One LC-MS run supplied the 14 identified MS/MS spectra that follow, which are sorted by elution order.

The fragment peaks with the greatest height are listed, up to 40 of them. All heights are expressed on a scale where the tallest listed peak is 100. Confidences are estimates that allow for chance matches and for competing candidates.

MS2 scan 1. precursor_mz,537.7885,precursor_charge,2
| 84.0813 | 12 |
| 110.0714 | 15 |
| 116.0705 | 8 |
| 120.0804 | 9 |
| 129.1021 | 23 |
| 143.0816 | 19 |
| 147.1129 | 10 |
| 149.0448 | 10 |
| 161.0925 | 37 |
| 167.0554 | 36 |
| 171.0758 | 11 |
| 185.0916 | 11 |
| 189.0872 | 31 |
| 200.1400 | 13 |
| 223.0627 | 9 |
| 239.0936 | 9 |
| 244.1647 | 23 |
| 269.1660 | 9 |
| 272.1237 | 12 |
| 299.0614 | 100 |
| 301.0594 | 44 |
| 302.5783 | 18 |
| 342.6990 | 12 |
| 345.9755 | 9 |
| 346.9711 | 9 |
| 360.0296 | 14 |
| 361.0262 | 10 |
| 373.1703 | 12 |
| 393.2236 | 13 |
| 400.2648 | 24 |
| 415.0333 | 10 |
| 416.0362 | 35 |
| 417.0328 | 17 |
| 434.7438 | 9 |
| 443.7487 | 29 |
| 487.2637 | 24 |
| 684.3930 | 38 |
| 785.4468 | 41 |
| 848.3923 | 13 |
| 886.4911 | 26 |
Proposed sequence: TSTTFHRPK (prob. 99%)
Molecular formula: C47H75N15O14; Intensity explained: 52%; Source protein: Large ribosomal subunit protein uL23 N-terminal domain-containing protein (ASPBRDRAFT_199197, A0A1L9UAS4); Neutral mass: 1073.562 Da; Residues whose order the peaks leave open: none
Annotation: {"y1": 147.1129, "y2": 244.1647, "y3": 400.2648, "y4²⁺": 269.1660, "y5": 684.3930, "y5²⁺": 342.6990, "y6": 785.4468, "y6²⁺": 393.2236, "y7": 886.4911, "y7²⁺": 443.7487, "y8²⁺": 487.2637, "b2": 189.0872, "y1-H2O": 129.1021, "y7-H2O²⁺": 434.7438, "b2-H2O": 171.0758, "b3-H2O": 272.1237, "b4-H2O": 373.1703, "a2": 161.0925, "immonium K-NH3": 84.0813, "immonium H": 110.0714, "immonium F": 120.0804}

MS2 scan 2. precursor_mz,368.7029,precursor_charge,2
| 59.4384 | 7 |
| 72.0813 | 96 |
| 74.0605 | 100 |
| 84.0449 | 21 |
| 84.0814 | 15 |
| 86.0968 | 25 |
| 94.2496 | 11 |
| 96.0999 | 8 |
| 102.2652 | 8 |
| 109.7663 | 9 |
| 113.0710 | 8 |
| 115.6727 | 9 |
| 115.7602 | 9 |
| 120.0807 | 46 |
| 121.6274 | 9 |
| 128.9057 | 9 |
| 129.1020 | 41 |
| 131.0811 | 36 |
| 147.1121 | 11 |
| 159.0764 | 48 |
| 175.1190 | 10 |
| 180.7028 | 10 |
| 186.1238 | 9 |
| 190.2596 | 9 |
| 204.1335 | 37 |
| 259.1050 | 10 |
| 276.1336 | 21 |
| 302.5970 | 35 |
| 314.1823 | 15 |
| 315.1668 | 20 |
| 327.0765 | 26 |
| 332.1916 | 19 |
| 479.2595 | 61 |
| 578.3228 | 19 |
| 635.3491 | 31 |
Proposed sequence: TGVFQGK (prob. 99%)
Molecular formula: C33H53N9O10; Intensity explained: 75%; Source protein: Uncharacterized protein (ASPBRDRAFT_52813, A0A1L9UTF4); Neutral mass: 735.391 Da; Residues whose order the peaks leave open: none
Annotation: {"y1": 147.1121, "y2": 204.1335, "y3": 332.1916, "y4": 479.2595, "y5": 578.3228, "y6": 635.3491, "b2": 159.0764, "y1-H2O": 129.1020, "y2-H2O": 186.1238, "y3-H2O": 314.1823, "y3-NH3": 315.1668, "a1": 74.0605, "a2": 131.0811, "internal-FQ": 276.1336, "immonium V": 72.0813, "immonium Q-NH3": 84.0449, "immonium K-NH3": 84.0814, "immonium F": 120.0807}

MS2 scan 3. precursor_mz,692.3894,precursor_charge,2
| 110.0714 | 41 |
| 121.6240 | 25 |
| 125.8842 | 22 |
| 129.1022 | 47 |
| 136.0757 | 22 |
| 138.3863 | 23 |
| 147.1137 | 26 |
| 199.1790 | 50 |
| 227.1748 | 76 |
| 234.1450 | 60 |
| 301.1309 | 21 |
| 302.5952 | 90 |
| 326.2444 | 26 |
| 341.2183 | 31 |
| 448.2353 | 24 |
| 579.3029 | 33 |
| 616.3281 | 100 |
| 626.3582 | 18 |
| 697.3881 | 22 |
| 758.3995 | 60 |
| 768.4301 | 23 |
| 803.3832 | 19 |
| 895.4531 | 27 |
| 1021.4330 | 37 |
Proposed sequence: LLVYHAAPGEVSK (prob. 90%)
Molecular formula: C64H102N16O18; Intensity explained: 71%; Source protein: Pentafunctional AROM polypeptide (ASPBRDRAFT_506980, A0A1L9UP61); Neutral mass: 1382.764 Da; Residues whose order the peaks leave open: P8-V11
Annotation: {"y1": 147.1137, "y2": 234.1450, "y6": 616.3281, "y8": 758.3995, "y9": 895.4531, "y9²⁺": 448.2353, "y11²⁺": 579.3029, "b2": 227.1748, "b3": 326.2444, "b5": 626.3582, "b7": 768.4301, "y1-H2O": 129.1022, "a2": 199.1790, "internal-YH": 301.1309, "immonium H": 110.0714, "immonium Y": 136.0757}

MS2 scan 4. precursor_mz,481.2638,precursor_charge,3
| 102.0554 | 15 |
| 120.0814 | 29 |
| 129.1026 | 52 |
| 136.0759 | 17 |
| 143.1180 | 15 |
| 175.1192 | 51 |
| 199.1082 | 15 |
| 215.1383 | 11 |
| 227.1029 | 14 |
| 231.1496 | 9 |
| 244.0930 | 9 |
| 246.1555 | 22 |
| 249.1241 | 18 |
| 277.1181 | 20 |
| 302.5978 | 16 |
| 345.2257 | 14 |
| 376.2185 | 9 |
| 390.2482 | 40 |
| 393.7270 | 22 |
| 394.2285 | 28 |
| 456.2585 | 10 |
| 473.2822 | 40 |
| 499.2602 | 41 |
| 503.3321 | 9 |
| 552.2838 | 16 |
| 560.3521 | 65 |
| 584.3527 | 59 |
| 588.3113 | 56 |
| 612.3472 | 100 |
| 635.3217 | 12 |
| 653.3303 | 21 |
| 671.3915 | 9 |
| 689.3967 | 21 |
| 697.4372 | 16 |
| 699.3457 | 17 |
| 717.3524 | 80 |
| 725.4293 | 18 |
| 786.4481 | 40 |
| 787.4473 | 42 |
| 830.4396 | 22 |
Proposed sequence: RTGPSLLEDQVAR (prob. 99%)
Molecular formula: C60H104N20O21; Intensity explained: 51%; Source protein: Catalase (ASPBRDRAFT_130627, A0A1L9UD77); Neutral mass: 1440.770 Da; Residues whose order the peaks leave open: R1-S5
Annotation: {"y1": 175.1192, "y2": 246.1555, "y3": 345.2257, "y4": 473.2822, "y5": 588.3113, "y6": 717.3524, "y7": 830.4396, "b5": 499.2602, "b6": 612.3472, "b7": 725.4293, "y4-NH3": 456.2585, "y6-H2O": 699.3457, "a6": 584.3527, "a7": 697.4372, "internal-DQ": 244.0930, "immonium E": 102.0554}
Probably co-isolated: KFEFTPEGISKR, charge 3, m/z 480.26; its peaks: y3 390.2482, y4 503.3321, b4 552.2838, y5 560.3521, b5 653.3303, y6 689.3967, y7 786.4481

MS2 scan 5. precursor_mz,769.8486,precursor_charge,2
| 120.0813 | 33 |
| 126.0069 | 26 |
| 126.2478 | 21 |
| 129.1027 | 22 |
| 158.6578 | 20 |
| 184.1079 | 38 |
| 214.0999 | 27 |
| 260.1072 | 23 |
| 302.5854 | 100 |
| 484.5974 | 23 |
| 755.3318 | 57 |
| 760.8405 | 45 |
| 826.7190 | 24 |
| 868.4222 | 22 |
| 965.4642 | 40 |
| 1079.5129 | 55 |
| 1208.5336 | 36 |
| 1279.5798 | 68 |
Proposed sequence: QMAEGGPISEYSNR (prob. 90%)
Molecular formula: C63H99N19O24S; Intensity explained: 51%; Source protein: Fatty acid synthase subunit alpha (ASPBRDRAFT_205359, A0A1L9UUG5); Neutral mass: 1537.683 Da; Residues whose order the peaks leave open: Q1-M2, S9-R14
Annotation: {"y6": 755.3318, "y7": 868.4222, "y8": 965.4642, "y10": 1079.5129, "y11": 1208.5336, "y12": 1279.5798, "b2": 260.1072, "precursor-H2O²⁺": 760.8405}

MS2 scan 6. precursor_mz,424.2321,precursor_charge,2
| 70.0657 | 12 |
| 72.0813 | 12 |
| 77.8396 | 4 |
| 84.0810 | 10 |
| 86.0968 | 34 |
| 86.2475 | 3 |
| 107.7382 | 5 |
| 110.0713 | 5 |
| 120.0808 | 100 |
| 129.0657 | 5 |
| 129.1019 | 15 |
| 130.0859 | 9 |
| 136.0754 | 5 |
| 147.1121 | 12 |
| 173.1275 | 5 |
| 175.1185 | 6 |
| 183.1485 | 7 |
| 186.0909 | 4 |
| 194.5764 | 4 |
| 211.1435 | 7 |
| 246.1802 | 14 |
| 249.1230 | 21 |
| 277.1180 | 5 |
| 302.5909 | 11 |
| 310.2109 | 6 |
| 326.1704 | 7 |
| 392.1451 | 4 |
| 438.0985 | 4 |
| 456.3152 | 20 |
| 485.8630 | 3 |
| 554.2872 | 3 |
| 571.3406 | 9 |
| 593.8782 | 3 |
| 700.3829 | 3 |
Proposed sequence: FEDPIVK (prob. 99%)
Molecular formula: C40H62N8O12; Intensity explained: 81%; Source protein: Endoplasmic reticulum chaperone BIP (ASPBRDRAFT_42852, A0A1L9UIM5); Neutral mass: 846.450 Da; Residues whose order the peaks leave open: P4-I5
Annotation: {"y1": 147.1121, "y2": 246.1802, "y4": 456.3152, "y5": 571.3406, "y6": 700.3829, "b2": 277.1180, "b3": 392.1451, "y1-H2O": 129.1019, "y1-NH3": 130.0859, "a2": 249.1230, "internal-PI-CO": 183.1485, "internal-PI": 211.1435, "internal-PIV": 310.2109, "internal-DPI": 326.1704, "immonium P": 70.0657, "immonium V": 72.0813, "immonium K-NH3": 84.0810, "immonium L/I": 86.0968, "immonium F": 120.0808}

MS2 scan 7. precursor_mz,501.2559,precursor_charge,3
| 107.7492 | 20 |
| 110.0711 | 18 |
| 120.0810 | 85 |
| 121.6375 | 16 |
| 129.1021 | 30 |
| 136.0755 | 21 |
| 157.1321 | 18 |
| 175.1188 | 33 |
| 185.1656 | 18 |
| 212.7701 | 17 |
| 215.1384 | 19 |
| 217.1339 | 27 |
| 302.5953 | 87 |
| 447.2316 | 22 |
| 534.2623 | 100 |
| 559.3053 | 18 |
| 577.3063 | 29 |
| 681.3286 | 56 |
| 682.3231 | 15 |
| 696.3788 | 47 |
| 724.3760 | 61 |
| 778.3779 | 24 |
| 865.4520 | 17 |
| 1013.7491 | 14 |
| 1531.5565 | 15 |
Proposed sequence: YRVGTFPFSANSR (prob. 99%)
Molecular formula: C68H100N20O19; Intensity explained: 60%; Source protein: Dihydrolipoyl dehydrogenase (ASPBRDRAFT_195411, A0A1L9UMB4); Neutral mass: 1500.746 Da; Residues whose order the peaks leave open: Y1-T5, A10-S12
Annotation: {"y1": 175.1188, "y4": 447.2316, "y5": 534.2623, "y6": 681.3286, "y7": 778.3779, "b5": 577.3063, "b6": 724.3760, "b5-H2O": 559.3053, "a6": 696.3788, "immonium F": 120.0810, "immonium Y": 136.0755}

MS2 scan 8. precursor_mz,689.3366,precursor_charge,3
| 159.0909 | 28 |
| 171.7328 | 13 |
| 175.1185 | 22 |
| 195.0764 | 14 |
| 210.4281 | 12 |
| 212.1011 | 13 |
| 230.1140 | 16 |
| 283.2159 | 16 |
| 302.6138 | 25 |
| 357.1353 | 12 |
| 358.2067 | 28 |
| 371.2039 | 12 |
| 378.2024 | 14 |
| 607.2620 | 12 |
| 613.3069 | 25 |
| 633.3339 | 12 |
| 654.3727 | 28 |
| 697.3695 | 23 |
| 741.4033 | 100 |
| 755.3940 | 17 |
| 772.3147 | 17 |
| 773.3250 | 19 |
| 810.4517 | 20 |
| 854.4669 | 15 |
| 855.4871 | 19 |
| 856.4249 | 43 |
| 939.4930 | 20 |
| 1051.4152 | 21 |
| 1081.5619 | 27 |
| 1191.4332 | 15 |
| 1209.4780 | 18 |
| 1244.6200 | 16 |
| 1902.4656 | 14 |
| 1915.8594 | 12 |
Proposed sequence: TQTTFDQYAAELQSGHLR (prob. 90%)
Molecular formula: C89H136N26O31; Intensity explained: 22%; Source protein: V-type proton ATPase subunit H (ASPBRDRAFT_41634, A0A1L9UQP6); Neutral mass: 2064.988 Da; Residues whose order the peaks leave open: T1-Q2, T3-Q7, Q13-L17
Annotation: {"y1": 175.1185, "y6": 697.3695, "y7": 810.4517, "y8": 939.4930, "y10": 1081.5619, "y11": 1244.6200, "b2": 230.1140, "b2-H2O": 212.1011}

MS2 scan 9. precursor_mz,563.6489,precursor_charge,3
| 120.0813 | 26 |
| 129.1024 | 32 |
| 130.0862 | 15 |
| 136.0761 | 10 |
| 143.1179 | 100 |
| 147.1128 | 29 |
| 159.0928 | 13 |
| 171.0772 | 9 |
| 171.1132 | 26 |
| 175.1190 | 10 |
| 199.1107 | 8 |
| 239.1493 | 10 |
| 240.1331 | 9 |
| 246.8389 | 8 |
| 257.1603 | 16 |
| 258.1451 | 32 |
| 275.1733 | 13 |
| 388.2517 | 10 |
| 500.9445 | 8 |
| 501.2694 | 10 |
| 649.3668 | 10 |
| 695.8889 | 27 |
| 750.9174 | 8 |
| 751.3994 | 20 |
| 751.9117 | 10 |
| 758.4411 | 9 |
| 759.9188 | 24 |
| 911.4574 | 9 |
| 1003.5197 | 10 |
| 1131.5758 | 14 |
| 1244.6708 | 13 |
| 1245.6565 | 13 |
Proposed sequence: GLQSFRLEGLEALQK (prob. 90%)
Molecular formula: C75H125N21O23; Intensity explained: 69%; Source protein: Cytoskeleton assembly control protein Sla2 (ASPBRDRAFT_61705, A0A1L9V320); Neutral mass: 1687.925 Da; Residues whose order the peaks leave open: G1-L2, S4-E8, G9-A12
Annotation: {"y1": 147.1128, "y2": 275.1733, "y3": 388.2517, "y7": 758.4411, "y12²⁺": 695.8889, "y13²⁺": 759.9188, "b2": 171.1132, "y1-H2O": 129.1024, "y1-NH3": 130.0862, "y2-H2O": 257.1603, "y2-NH3": 258.1451, "y13-H2O²⁺": 750.9174, "y13-NH3²⁺": 751.3994, "a2": 143.1179, "immonium F": 120.0813}

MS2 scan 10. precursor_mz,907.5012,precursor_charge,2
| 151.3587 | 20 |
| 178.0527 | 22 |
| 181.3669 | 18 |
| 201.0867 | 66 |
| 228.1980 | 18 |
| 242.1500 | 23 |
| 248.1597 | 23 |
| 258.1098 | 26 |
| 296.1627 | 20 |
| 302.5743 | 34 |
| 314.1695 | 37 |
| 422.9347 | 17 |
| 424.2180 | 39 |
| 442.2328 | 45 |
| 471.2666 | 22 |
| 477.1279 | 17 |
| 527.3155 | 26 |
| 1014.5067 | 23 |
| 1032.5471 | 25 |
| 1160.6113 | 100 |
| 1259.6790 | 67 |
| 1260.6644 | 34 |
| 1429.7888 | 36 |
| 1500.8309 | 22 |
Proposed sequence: EAIAGLVGAEVDKLAETK (prob. 90%)
Molecular formula: C79H136N20O28; Intensity explained: 68%; Source protein: CipC-like antibiotic response protein (ASPBRDRAFT_195167, A0A1L9ULB4); Neutral mass: 1812.988 Da; Residues whose order the peaks leave open: E1-A2, G8-A9, E10-E16, T17-K18
Annotation: {"y2": 248.1597, "y9": 1032.5471, "y11": 1160.6113, "y12": 1259.6790, "y14": 1429.7888, "y15": 1500.8309, "b2": 201.0867, "b3": 314.1695, "b5": 442.2328, "b3-H2O": 296.1627, "b5-H2O": 424.2180, "internal-IAG": 242.1500, "internal-GAE": 258.1098}

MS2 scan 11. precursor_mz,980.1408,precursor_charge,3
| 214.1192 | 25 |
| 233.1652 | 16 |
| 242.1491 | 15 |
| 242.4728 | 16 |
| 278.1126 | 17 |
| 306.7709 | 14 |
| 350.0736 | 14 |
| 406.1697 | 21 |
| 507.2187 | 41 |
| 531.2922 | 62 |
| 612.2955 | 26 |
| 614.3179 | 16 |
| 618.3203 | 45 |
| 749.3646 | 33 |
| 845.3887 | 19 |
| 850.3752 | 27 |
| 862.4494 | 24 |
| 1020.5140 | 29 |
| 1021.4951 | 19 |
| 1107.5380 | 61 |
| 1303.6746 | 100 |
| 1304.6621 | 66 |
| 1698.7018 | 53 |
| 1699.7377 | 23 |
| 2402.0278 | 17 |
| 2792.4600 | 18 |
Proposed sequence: YNQTPTDGIQIQEM(+15.99)PVSSAIMSPWTK (prob. 90%)
Molecular formula: C128H200N32O43S2; Intensity explained: 60%; Source protein: Oxidoreductase molybdopterin-binding domain-containing protein (ASPBRDRAFT_173972, A0A1L9UNY7); Neutral mass: 2937.401 Da; Residues whose order the peaks leave open: Y1-N2, P5-M14, P15-V16, S18-A19, P23-K26
Annotation: {"y4": 531.2922, "y5": 618.3203, "y6": 749.3646, "y7": 862.4494, "y9": 1020.5140, "y10": 1107.5380, "y12": 1303.6746, "b2": 278.1126, "b3": 406.1697, "b4": 507.2187, "y15-H2O²⁺": 845.3887, "internal-IQ": 242.1491, "internal-PTDGIQ": 612.2955}

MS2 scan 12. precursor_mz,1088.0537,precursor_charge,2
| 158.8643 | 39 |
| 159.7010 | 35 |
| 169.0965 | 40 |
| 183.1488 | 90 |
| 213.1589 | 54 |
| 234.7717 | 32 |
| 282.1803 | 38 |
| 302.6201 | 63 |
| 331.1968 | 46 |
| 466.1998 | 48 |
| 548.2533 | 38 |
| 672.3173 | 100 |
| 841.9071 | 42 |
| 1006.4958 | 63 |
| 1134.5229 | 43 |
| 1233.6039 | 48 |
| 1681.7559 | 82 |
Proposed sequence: IVAPIPGMYVEVSFPEDPSK (prob. 90%)
Molecular formula: C101H155N21O30S; Intensity explained: 54%; Source protein: Fatty acid synthase subunit beta (ASPBRDRAFT_194025, A0A1L9UV02); Neutral mass: 2174.093 Da; Residues whose order the peaks leave open: I1-V2, A3-I5, P6-Y9, E11-F14, P15-D17, P18-K20
Annotation: {"y3": 331.1968, "y6": 672.3173, "y10": 1134.5229, "y11": 1233.6039, "y15": 1681.7559, "b2": 213.1589, "internal-AP": 169.0965, "internal-API": 282.1803, "internal-PGMYV": 548.2533}

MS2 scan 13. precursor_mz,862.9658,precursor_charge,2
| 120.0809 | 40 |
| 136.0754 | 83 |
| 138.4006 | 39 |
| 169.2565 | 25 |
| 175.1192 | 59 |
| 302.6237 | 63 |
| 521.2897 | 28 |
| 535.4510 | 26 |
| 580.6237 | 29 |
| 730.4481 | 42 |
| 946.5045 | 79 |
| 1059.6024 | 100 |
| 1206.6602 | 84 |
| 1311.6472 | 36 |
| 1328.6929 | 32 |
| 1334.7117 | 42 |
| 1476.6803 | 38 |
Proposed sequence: LGGYQFLTDLTLLDR (prob. 90%)
Molecular formula: C79H125N19O24; Intensity explained: 66%; Source protein: Alpha-1,4 glucan phosphorylase (ASPBRDRAFT_671154, A0A1L9UPZ3); Neutral mass: 1723.917 Da; Residues whose order the peaks leave open: L1-Y4, T8-D9, L10-D14
Annotation: {"y1": 175.1192, "y6": 730.4481, "y8": 946.5045, "y9": 1059.6024, "y10": 1206.6602, "y11": 1334.7117, "y9-H2O²⁺": 521.2897, "immonium F": 120.0809, "immonium Y": 136.0754}

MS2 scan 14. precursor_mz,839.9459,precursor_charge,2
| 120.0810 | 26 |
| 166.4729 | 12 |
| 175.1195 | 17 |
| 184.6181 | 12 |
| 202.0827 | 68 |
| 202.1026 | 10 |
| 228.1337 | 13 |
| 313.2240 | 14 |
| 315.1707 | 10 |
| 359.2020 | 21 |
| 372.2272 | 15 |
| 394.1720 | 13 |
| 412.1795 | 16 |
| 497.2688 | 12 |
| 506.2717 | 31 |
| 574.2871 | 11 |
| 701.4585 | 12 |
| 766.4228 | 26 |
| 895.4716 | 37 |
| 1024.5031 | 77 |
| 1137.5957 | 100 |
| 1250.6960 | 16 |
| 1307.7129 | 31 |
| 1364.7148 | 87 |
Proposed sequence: SNLGGLLEEFIFSPR (prob. 99%)
Molecular formula: C77H119N19O23; Intensity explained: 84%; Source protein: aspartyl aminopeptidase (ASPBRDRAFT_116002, A0A1L9UVG8); Neutral mass: 1677.877 Da; Residues whose order the peaks leave open: S1-N2, F10-I11, S13-P14
Annotation: {"y1": 175.1195, "y3": 359.2020, "y4": 506.2717, "y6": 766.4228, "y7": 895.4716, "y8": 1024.5031, "y9": 1137.5957, "y10": 1250.6960, "y11": 1307.7129, "y12": 1364.7148, "b2": 202.0827, "b3": 315.1707, "b5-NH3": 412.1795, "internal-NL": 228.1337, "immonium F": 120.0810}

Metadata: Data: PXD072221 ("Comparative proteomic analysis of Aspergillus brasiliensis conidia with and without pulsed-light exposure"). The sample derives from Aspergillus brasiliensis CBS 101740. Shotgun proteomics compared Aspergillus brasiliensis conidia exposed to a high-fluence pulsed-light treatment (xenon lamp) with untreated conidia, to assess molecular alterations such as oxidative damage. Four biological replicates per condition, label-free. Sample details: strain: CBS 101740; material: conidia; treatment: untreated control; dose: 0 J/cm2. Protease for the digest: trypsin. What were the spectra measured on? Q Exactive HF.